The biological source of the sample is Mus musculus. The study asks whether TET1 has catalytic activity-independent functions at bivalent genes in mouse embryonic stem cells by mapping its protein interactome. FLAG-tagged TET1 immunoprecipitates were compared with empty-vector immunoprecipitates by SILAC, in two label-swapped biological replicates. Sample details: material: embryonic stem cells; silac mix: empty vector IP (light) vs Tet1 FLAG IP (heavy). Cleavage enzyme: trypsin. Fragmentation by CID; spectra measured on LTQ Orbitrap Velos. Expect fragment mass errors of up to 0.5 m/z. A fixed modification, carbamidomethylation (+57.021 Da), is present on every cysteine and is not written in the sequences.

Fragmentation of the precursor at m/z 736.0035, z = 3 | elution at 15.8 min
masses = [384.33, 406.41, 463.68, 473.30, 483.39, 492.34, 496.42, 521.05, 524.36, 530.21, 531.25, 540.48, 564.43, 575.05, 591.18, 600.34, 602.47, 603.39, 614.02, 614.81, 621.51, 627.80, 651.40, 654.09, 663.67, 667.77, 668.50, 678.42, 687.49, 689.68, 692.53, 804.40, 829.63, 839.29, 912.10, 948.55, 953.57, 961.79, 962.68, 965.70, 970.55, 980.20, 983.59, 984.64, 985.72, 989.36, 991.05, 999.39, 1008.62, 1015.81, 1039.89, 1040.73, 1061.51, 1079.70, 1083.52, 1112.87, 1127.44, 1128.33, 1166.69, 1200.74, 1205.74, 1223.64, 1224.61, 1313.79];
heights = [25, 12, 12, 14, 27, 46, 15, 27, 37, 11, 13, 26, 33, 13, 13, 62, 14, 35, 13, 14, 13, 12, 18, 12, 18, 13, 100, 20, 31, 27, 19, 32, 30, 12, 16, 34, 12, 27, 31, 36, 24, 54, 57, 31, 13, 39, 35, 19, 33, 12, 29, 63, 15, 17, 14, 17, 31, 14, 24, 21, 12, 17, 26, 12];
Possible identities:
1. EHPAGGASGEDASGPGTQSETAGK[Label:13C(6)15N(2)]	high
Modified residues: a heavy SILAC label on K24
Theoretical neutral mass: 2204.9661 Da
Matched intensity: 44%
Bonds covered: 11 of 23
Protein match: Nuclear mitotic apparatus protein 1 (Numa1, E9Q7G0)
Taxon: Mus musculus
Precursor neutral mass: 2204.989 Da
Peaks accounted for: 384.33 [y4]; 492.34 [b5]; 521.05 [y11(2+)]; 531.25 [b6-H2O or b12-H2O(2+)]; 540.48 [b12(2+)]; 564.43 [y12(2+)]; 575.05 [b13-H2O(2+)]; 600.34 [y6]; 602.47 [b7-H2O]; 689.68 [b16(2+)]; 829.63 [y8 or y18(2+)]; 912.10 [b20(2+)]; 953.57 [b21-H2O(2+)]; 962.68 [b21(2+)]; 970.55 [y22(2+)]; 983.59 [y10]; 984.64 [y10 13C]; 1008.62 [b11]; 1040.73 [y11]; 1061.51 [b12-H2O]; 1079.70 [b12]; 1127.44 [y12]; 1128.33 [y12 13C]; 1166.69 [b13]; 1223.64 [b14]; 1313.79 [y14]